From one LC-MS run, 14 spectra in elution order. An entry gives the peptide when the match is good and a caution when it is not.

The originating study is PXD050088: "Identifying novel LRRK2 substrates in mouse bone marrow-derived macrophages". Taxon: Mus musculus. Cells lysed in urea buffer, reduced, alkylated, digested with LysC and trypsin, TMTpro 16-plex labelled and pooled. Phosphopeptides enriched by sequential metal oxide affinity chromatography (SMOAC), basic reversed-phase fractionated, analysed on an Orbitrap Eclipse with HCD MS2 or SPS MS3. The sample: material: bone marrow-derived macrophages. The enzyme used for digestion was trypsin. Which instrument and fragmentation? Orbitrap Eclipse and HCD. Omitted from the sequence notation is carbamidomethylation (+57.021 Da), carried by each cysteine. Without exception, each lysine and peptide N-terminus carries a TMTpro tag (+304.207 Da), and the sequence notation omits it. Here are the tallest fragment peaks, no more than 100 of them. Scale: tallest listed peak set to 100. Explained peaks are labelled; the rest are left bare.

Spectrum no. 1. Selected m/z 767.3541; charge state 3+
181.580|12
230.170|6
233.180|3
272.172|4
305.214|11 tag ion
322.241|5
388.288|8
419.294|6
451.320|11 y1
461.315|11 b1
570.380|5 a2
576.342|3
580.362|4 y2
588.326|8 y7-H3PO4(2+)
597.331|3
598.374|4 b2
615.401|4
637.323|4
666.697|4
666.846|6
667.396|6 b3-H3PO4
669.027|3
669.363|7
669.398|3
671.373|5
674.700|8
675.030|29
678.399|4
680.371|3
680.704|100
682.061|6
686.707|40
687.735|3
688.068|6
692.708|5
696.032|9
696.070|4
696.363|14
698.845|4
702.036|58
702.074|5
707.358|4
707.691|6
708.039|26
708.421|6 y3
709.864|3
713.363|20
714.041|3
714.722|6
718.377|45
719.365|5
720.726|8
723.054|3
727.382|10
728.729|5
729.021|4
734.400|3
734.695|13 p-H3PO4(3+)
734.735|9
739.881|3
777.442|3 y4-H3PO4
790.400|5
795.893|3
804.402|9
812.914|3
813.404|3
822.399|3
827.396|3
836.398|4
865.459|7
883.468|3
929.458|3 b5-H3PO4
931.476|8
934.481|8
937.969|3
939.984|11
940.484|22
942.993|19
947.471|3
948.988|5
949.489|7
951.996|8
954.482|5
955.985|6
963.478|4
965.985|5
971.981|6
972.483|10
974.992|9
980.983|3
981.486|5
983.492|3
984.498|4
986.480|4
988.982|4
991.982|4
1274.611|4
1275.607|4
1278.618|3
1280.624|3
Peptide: RHS(ph)M(ox)DRQNS(ph)QEK
Posterior probability: 0.90
Elemental formula: C74[13C]14H150N26[15N]4O35P2S
Mass error: -1.0 ppm
Order taken from the database: S3-S9

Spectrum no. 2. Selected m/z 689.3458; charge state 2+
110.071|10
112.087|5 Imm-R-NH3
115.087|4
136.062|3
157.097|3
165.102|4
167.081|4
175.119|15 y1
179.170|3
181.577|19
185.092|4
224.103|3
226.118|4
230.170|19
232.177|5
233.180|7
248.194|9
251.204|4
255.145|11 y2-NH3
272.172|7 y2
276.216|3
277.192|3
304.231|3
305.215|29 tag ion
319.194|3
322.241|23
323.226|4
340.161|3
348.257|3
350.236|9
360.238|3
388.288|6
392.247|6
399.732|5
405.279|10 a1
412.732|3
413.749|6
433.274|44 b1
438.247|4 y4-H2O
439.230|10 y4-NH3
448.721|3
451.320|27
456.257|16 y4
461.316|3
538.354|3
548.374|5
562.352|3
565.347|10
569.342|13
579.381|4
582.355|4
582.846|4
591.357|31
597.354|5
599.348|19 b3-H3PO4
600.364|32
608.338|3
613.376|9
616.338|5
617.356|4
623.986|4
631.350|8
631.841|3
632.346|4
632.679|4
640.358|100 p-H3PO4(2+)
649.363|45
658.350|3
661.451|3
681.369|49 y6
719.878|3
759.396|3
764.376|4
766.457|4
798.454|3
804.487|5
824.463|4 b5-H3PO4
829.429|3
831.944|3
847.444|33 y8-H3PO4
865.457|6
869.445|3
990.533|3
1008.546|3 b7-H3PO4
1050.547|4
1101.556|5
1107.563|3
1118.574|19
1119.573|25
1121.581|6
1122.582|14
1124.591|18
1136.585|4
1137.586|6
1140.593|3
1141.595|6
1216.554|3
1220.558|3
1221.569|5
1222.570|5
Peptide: QPS(ph)PQPSPR
Posterior probability: 0.99
Elemental formula: C50[13C]7H94N15[15N]2O20P
Mass error: -0.3 ppm
Order taken from the database: P2-S3, P4-Q5, P6-S7

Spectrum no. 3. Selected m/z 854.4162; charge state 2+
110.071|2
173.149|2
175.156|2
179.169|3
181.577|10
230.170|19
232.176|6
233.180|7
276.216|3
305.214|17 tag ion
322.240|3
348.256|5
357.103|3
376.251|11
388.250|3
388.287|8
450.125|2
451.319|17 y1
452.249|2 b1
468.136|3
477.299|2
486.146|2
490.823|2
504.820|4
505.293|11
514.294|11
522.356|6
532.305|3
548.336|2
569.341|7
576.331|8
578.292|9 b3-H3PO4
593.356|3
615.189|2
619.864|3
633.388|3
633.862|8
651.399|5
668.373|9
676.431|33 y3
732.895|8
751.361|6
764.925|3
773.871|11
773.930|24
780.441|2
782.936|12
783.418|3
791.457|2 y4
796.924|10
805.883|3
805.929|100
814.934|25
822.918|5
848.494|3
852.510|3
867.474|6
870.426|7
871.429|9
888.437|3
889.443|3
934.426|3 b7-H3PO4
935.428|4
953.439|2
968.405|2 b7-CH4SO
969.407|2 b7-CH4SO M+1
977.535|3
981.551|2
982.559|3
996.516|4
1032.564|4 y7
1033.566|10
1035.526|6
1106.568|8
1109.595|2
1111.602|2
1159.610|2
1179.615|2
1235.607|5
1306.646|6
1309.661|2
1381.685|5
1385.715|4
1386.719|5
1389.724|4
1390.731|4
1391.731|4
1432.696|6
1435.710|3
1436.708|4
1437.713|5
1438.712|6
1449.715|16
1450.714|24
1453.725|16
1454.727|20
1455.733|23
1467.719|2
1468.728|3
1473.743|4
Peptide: M(ox)GS(ph)PGSDPQK
Posterior probability: 0.90
Elemental formula: C56[13C]14H117N14[15N]4O26PS
Mass error: -1.0 ppm
Order taken from the database: G2-S3, P4-S6, P8-Q9

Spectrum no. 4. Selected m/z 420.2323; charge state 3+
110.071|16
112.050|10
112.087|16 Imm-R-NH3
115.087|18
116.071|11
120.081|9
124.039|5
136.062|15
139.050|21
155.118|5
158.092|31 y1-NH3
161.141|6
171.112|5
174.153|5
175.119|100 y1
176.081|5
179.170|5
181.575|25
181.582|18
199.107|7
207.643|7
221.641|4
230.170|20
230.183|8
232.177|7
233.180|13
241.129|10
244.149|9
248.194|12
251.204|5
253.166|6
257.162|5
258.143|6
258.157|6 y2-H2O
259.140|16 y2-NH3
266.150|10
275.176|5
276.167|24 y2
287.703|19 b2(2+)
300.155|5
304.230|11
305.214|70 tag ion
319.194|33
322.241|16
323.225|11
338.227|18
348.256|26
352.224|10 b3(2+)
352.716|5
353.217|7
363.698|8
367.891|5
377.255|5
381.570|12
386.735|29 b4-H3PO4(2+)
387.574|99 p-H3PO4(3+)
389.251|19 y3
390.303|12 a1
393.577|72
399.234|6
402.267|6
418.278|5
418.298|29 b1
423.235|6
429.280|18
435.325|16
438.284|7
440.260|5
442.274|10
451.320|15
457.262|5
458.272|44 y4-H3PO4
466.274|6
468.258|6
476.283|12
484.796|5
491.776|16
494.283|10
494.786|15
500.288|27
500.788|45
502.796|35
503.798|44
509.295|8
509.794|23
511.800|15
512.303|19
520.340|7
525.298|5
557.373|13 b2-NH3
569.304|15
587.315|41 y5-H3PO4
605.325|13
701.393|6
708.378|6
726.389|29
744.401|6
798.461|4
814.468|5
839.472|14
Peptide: LRES(ph)ITR
Posterior probability: 0.99
Elemental formula: C44[13C]7H93N14[15N]2O18P
Mass error: -1.3 ppm
Order taken from the database: none

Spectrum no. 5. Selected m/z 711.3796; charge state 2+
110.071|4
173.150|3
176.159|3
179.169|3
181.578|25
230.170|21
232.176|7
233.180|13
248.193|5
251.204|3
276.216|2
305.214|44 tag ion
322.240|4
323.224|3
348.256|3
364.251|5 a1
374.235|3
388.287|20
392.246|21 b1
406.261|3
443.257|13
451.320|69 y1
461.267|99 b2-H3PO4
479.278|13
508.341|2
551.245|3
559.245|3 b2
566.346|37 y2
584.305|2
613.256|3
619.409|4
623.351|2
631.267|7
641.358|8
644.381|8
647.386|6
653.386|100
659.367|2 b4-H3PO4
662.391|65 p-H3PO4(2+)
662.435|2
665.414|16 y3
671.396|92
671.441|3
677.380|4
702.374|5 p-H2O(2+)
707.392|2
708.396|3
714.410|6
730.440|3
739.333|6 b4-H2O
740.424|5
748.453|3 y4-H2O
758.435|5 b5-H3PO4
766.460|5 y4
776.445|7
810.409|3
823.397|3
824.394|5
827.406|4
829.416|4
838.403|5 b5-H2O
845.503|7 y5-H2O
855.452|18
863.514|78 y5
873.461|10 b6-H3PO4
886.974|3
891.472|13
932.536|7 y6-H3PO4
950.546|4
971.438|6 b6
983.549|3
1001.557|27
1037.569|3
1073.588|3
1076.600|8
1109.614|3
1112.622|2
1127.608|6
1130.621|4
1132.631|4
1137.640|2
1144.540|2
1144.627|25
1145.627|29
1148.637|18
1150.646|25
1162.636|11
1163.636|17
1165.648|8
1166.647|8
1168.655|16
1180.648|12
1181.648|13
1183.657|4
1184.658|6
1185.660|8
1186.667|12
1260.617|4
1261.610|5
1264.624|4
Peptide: SS(ph)PTVDK
Posterior probability: 0.98
Elemental formula: C46[13C]14H103N10[15N]4O22P
Mass error: -1.0 ppm
Order taken from the database: none

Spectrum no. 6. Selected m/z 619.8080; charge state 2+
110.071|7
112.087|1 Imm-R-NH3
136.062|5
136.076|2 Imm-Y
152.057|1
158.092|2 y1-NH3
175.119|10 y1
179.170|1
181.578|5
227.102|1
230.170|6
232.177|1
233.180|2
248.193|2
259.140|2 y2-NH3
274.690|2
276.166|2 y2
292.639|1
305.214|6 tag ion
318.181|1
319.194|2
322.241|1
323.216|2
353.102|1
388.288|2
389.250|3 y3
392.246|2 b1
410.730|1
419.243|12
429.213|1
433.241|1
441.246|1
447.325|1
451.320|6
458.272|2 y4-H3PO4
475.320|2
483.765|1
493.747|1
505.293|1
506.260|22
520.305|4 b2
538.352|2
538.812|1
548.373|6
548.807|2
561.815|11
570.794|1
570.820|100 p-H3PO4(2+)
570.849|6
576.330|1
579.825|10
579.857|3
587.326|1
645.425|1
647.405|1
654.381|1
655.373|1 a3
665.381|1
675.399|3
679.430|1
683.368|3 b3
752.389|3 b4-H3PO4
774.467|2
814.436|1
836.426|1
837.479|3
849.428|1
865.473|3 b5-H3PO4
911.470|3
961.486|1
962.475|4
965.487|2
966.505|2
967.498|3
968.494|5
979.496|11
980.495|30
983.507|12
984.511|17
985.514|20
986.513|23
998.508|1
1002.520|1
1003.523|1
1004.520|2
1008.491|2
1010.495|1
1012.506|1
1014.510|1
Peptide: SQYS(ph)LTR
Posterior probability: 0.99
Elemental formula: C44[13C]7H85N12[15N]2O19P
Mass error: -1.1 ppm
Order taken from the database: none

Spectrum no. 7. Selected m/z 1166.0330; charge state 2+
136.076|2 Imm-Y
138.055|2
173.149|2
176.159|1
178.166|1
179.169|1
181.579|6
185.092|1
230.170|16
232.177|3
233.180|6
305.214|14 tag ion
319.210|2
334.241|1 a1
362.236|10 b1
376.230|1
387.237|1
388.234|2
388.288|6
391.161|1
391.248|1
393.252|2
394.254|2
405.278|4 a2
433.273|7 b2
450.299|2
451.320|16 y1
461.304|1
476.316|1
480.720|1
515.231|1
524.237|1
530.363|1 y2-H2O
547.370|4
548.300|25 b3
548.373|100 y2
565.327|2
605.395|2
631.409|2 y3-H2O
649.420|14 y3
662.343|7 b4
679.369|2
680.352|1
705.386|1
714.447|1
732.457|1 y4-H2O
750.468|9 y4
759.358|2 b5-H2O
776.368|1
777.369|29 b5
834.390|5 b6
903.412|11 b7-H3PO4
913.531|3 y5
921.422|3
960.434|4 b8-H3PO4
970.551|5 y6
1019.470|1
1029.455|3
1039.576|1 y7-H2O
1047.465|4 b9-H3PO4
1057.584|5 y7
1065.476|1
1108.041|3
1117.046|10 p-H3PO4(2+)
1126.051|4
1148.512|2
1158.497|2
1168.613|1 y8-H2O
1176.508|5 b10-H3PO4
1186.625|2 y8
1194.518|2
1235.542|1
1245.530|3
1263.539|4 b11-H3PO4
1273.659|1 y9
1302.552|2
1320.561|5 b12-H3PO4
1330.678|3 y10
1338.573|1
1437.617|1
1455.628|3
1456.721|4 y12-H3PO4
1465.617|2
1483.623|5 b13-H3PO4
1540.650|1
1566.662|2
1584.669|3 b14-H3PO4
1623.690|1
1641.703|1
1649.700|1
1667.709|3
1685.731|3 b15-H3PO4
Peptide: GADNDGS(ph)GSESGYTTPK
Posterior probability: 0.95
Elemental formula: C81[13C]14H150N21[15N]4O40P
Mass error: -2.0 ppm
Order taken from the database: none

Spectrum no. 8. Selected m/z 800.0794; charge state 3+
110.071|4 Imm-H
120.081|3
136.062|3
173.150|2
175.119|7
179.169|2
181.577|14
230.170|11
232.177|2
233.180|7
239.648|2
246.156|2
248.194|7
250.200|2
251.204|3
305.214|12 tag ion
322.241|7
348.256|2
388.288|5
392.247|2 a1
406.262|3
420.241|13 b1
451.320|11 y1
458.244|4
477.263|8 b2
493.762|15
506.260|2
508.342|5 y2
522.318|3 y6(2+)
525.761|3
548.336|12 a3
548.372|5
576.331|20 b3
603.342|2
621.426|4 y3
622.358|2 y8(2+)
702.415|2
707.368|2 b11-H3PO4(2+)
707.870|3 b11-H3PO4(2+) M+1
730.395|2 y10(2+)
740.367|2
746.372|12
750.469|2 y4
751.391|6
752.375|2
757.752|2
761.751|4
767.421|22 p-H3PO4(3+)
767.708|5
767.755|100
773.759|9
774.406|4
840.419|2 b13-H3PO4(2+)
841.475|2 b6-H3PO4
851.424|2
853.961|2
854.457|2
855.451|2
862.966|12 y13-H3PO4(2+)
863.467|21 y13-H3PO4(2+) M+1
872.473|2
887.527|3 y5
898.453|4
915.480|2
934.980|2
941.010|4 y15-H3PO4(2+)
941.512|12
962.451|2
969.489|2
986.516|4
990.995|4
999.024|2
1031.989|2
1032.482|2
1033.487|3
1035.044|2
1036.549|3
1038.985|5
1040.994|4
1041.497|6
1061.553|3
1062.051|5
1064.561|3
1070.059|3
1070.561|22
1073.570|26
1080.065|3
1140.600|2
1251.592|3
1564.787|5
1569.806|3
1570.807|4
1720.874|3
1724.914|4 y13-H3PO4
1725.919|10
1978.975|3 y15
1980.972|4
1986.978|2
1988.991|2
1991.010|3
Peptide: DGVPVS(ph)SEAERHELGK
Posterior probability: 0.95
Elemental formula: C87[13C]14H167N24[15N]4O36P
Mass error: -0.9 ppm
Order taken from the database: P4-S6, S7-E8, A9-E10

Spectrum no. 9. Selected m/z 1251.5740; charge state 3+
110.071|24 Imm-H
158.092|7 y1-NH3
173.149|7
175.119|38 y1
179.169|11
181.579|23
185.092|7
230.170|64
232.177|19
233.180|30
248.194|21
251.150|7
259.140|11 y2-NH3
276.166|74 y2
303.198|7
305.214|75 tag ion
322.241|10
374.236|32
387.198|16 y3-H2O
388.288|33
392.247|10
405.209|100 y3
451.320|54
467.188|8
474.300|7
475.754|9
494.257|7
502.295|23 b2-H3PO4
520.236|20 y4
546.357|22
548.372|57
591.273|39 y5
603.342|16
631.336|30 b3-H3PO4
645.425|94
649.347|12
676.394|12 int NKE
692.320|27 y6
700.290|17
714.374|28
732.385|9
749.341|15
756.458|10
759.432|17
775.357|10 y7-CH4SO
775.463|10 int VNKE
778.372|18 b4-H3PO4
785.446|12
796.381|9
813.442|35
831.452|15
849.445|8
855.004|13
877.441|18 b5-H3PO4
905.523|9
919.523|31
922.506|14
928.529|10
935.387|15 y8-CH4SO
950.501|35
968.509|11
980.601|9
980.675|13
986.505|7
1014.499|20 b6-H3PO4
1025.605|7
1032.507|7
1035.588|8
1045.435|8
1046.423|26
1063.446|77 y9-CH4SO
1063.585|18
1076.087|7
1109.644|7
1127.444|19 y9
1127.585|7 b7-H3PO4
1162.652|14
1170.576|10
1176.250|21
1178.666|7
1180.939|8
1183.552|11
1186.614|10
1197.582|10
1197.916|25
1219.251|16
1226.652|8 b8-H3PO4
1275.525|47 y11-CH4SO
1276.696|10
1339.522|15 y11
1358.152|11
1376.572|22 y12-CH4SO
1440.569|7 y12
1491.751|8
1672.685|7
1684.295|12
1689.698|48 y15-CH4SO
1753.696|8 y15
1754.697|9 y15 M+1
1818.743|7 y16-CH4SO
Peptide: S(ph)QEM(ox)VHLVNKEPSETPDQCM(ox)TADETR
Posterior probability: 0.98
Elemental formula: C138[13C]14H249N38[15N]4O59PS3
Mass error: -0.6 ppm
Order taken from the database: S1-E11, P12-E14, P16-D17, Q18-M20

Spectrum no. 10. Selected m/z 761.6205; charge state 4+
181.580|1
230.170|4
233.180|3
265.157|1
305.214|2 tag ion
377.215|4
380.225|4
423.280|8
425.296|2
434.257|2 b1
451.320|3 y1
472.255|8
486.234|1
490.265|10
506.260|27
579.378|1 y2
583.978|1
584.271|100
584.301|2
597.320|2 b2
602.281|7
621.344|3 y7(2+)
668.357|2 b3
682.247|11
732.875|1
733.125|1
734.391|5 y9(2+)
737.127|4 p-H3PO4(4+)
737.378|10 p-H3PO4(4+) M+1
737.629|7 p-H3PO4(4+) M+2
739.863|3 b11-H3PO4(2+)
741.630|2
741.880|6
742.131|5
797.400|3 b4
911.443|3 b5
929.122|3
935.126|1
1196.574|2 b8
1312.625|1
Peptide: EYAENIGDGRS(ph)PEFRETEQK
Posterior probability: 0.90
Elemental formula: C115[13C]14H202N31[15N]4O47P
Mass error: -1.7 ppm
Order taken from the database: I6-D8, G9-S11, P12-E13, F14-E18

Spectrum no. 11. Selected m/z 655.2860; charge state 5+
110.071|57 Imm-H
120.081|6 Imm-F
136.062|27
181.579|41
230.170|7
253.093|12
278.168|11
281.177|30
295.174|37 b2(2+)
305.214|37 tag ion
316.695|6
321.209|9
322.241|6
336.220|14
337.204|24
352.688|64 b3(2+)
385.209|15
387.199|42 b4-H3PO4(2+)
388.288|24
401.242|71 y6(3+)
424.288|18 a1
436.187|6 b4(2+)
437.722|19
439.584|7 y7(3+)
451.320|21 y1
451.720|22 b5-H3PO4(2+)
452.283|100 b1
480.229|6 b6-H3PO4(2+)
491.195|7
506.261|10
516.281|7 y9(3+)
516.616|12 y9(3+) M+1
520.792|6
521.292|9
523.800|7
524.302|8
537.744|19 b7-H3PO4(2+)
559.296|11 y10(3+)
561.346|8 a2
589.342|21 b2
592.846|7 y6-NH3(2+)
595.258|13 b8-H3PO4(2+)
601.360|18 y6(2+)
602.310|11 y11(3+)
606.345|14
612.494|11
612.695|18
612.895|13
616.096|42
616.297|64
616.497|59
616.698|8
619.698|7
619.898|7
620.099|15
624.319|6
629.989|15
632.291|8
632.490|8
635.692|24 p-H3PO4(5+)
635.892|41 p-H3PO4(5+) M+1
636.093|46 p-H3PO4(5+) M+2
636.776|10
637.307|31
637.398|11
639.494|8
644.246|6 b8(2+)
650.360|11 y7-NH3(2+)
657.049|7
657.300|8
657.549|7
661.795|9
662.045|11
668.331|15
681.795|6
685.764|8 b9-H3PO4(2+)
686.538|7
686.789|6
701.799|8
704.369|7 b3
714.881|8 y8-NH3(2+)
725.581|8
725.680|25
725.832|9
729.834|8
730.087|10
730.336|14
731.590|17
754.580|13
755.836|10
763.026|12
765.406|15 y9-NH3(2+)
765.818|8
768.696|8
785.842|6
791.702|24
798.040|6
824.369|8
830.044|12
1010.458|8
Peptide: FHDS(ph)EGDDT(ph)EETEDYRQFRK
Posterior probability: 0.80
Close rivals: FHDS(ph)EGDDTEET(ph)EDYRQFRK [0.15]
Too few site-determining ions to place the modification firmly.

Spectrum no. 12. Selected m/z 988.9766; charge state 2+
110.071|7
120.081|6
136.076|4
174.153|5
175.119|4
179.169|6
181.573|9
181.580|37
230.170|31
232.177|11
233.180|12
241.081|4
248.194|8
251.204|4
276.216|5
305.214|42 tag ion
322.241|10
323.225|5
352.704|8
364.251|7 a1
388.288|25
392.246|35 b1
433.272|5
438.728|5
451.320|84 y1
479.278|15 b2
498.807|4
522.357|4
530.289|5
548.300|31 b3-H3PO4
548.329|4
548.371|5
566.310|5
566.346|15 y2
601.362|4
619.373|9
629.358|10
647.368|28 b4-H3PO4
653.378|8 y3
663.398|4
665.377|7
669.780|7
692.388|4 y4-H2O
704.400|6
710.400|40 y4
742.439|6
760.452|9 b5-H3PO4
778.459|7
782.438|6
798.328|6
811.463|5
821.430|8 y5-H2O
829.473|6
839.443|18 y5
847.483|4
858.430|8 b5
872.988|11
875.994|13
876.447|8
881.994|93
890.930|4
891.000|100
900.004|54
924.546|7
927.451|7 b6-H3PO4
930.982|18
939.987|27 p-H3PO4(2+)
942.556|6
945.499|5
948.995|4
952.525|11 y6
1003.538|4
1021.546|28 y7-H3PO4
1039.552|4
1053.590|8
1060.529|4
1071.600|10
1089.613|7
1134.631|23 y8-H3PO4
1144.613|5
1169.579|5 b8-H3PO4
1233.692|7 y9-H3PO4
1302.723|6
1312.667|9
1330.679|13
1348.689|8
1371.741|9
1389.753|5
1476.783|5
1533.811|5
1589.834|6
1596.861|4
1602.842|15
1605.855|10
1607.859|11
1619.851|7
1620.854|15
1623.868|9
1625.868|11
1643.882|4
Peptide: SSS(ph)VLS(ph)LEGSDK
Posterior probability: 0.98
Elemental formula: C65[13C]14H137N15[15N]4O34P2
Mass error: -0.8 ppm
Order taken from the database: S3-L5

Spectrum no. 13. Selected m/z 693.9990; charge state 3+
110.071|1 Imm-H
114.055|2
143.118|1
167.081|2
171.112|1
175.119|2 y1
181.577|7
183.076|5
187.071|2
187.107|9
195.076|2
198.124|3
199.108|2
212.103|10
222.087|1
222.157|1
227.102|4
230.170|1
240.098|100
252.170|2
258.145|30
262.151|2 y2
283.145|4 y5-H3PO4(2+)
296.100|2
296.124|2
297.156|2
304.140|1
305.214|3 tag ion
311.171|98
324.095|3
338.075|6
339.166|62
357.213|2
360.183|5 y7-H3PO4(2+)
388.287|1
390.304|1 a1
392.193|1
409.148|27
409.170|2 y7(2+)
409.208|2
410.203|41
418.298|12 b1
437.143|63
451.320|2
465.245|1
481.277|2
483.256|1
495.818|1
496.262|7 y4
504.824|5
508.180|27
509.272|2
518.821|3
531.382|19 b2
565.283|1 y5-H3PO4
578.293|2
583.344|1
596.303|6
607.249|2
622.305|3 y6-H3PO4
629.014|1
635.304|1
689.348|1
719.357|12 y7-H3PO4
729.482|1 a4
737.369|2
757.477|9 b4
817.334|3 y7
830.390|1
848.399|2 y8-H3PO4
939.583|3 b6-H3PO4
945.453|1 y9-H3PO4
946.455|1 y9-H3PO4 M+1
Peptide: LLPELS(ph)PEPGS(ph)PHSR
Posterior probability: 0.90
Elemental formula: C79[13C]7H141N21[15N]2O32P2
Mass error: -0.6 ppm
Order taken from the database: P3-E4, L5-E8, P9-S11, P12-H13

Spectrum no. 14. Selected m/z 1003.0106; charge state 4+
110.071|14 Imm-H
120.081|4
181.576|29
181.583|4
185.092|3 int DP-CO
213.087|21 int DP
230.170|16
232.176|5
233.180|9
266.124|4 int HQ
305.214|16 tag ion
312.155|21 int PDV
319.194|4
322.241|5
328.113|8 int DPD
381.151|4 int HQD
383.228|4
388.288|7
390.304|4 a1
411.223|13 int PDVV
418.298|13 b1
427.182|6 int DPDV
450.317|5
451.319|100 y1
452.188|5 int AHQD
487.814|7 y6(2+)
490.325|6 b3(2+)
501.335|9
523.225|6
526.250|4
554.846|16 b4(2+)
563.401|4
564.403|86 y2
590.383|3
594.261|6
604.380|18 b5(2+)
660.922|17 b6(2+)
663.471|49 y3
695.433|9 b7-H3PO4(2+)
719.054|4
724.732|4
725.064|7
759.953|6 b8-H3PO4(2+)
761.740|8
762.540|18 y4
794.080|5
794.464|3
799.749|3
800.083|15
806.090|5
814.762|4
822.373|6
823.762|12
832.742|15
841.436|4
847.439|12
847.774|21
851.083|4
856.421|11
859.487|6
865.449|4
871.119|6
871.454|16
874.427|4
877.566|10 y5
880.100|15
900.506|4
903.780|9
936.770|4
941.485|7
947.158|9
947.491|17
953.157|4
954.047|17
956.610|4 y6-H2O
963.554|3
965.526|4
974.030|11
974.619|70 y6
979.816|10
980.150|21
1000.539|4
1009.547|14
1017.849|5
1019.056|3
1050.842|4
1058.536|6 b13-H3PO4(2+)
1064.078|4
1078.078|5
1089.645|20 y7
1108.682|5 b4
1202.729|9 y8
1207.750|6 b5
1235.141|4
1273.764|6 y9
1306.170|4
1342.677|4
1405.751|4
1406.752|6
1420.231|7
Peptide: IKEEVLS(ph)ES(ph)ETEAHQDAAALDPDVVIK
Posterior probability: 0.55
Close rivals: IKEEVLS(ph)ESET(ph)EAHQDAAALDPDVVIK [0.40]
Too few site-determining ions to place the modification firmly.